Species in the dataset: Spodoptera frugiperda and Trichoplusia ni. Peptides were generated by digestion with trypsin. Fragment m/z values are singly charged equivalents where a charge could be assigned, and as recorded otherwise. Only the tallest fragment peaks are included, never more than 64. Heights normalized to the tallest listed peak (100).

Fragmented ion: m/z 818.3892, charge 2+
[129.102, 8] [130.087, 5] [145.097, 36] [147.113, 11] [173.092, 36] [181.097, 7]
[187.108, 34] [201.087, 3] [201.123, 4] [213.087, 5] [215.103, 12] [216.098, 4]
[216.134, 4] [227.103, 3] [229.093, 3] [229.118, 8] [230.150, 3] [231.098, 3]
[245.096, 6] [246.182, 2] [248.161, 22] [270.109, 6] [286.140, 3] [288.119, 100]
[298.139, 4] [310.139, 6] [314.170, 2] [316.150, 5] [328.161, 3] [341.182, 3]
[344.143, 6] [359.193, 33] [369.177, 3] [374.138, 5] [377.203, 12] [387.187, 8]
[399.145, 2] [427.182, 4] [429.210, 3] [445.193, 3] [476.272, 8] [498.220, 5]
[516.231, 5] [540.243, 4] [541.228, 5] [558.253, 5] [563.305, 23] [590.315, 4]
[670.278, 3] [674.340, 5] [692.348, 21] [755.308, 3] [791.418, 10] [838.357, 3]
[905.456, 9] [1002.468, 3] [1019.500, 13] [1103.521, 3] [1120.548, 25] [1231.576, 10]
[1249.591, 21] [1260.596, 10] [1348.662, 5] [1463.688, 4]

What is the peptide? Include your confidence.
#1 TADVETNNVESVETK	99%

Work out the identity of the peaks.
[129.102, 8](y1-H2O) [130.087, 5](y1-NH3) [145.097, 36](a2) [147.113, 11](y1) [173.092, 36](b2) [181.097, 7](unassigned)
[187.108, 34](int SV) [201.087, 3](unassigned) [201.123, 4](int VE-CO) [213.087, 5](int ET-H2O) [215.103, 12](int DV) [216.098, 4](int TN)
[216.134, 4](unassigned) [227.103, 3](unassigned) [229.093, 3](int NN) [229.118, 8](int VE) [230.150, 3](y2-H2O) [231.098, 3](int ET)
[245.096, 6](unassigned) [246.182, 2](unassigned) [248.161, 22](y2) [270.109, 6](b3-H2O) [286.140, 3](int ADV) [288.119, 100](b3)
[298.139, 4](int VES-H2O) [310.139, 6](unassigned) [314.170, 2](unassigned) [316.150, 5](int VES) [328.161, 3](int NNV) [341.182, 3](unassigned)
[344.143, 6](int DVE) [359.193, 33](y3-H2O) [369.177, 3](b4-H2O) [374.138, 5](unassigned) [377.203, 12](y3) [387.187, 8](b4)
[399.145, 2](unassigned) [427.182, 4](unassigned) [429.210, 3](int TNNV) [445.193, 3](int DVET) [476.272, 8](y4) [498.220, 5](b5-H2O)
[516.231, 5](b5) [540.243, 4](unassigned) [541.228, 5](unassigned) [558.253, 5](unassigned) [563.305, 23](y5) [590.315, 4](unassigned)
[670.278, 3](unassigned) [674.340, 5](y6-H2O) [692.348, 21](y6) [755.308, 3](unassigned) [791.418, 10](y7) [838.357, 3](unassigned)
[905.456, 9](y8) [1002.468, 3](y9-NH3) [1019.500, 13](y9) [1103.521, 3](y10-NH3) [1120.548, 25](y10) [1231.576, 10](y11-H2O)
[1249.591, 21](y11) [1260.596, 10](unassigned) [1348.662, 5](y12) [1463.688, 4](y13)

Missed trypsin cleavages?
Missed sites: 0.

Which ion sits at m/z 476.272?
m/z 476.272 is y4: the last 4 residues (VETK), charge 1+.

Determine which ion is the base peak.
The peak at m/z 288.119 is the ion b3, which here means the first 3 residues (TAD), charge 1+.

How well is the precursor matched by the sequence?
The theoretical value, m/z 818.3890, yields a relative error of +0.2 ppm.